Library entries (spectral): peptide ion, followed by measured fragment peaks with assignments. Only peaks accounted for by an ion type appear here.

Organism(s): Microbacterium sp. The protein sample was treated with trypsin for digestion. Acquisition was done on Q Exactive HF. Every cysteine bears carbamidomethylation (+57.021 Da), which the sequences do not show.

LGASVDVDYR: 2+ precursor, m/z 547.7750
86.097	100	imm(L/I)
136.076	3	imm(Y)
143.119	8	a2
158.093	3	y1-NH3
171.113	42	b2
175.119	46	y1
242.150	8	b3
311.172	6	b4-H2O
338.182	51	y2
552.277	14	y4
667.307	28	y5
766.373	17	y6
853.404	19	y7
924.449	8	y8
981.466	19	y9
ID confidence: probable

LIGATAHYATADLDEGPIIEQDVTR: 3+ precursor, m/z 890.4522
183.149	59	int(PI-CO)
199.180	67	a2
201.124	9	int(VT)
211.144	24	int(PI)
227.175	21	b2
229.118	10	int(DL)
245.077	13	int(DE)
268.165	15	int(GPI)
276.167	17	y2
284.197	9	b3
288.119	4	int(TAD)
302.098	15	int(DEG)
324.228	4	int(PII)
344.146	5	int(DLD)
375.235	19	y3
490.261	14	y4
535.798	7	y9(2+)
618.321	37	y5
664.379	8	b7
729.349	7	y6-H2O
747.363	94	y6
827.444	11	b8
860.447	100	y7
898.482	14	b9
973.531	22	y8
981.522	5	b10-H2O
999.527	10	b10
1052.556	7	b11-H2O
1127.609	54	y10
1185.588	35	b12
1238.634	5	y11-H2O
1239.631	5	y11-NH3
1256.649	16	y11
1298.677	13	b13
1371.684	16	y12
1413.698	15	b14
1414.705	17	b14 13C
1542.743	14	b15
1543.748	15	b15 13C
1581.740	6	b16-H2O
1599.764	26	b16
1600.772	29	b16 13C
ID confidence: secure

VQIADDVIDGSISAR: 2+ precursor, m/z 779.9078
175.120	8	y1
211.108	27	b2-NH3
228.135	100	b2
341.219	9	b3
590.327	33	y6
705.356	15	y7
818.436	27	y8
917.505	15	y9
1032.530	19	y10
1147.555	25	y11
1218.593	53	y12
1331.686	49	y13
ID confidence: probable

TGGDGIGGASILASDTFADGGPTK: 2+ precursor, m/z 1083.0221
171.112	8	int(GI)
272.160	7	int(ASI)
287.099	7	int(GGDG)
331.124	29	b4
345.212	24	y3
370.134	24	b5-H2O
388.148	12	b5
402.233	10	y4
459.256	84	y5
473.234	48	a6
483.220	27	b6-H2O
501.230	34	b6
540.241	22	b7-H2O
574.282	23	y6
597.258	12	b8-H2O
645.322	22	y7
668.298	24	b9-H2O
686.311	11	b9
755.334	9	b10-H2O
773.345	6	b10
792.391	12	y8
868.423	8	b11-H2O
893.437	32	y9
1008.476	6	y10
1095.486	56	y11
1166.531	76	y12
1167.535	76	y12 13C
1279.618	72	y13
1280.620	100	y13 13C
1392.703	25	y14
1393.703	36	y14 13C
1479.727	29	y15
1550.774	7	y16
1607.788	19	y17
1664.814	46	y18
ID confidence: secure

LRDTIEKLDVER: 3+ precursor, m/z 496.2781
112.087	5	imm(R-NH3)
158.092	13	y1-NH3
175.119	67	y1
253.166	11	b2-NH3
270.192	4	b2
287.137	6	y2-NH3
385.220	11	b3
403.231	58	y3
485.289	5	b8(2+)
486.266	33	b4
500.246	6	y4-H2O
518.259	100	y4
571.354	19	a5
599.350	36	b5
631.341	81	y5
687.380	43	y11(2+)
700.396	18	a6
728.395	65	b6
759.433	18	y6
856.497	21	b7
888.482	13	y7
ID confidence: secure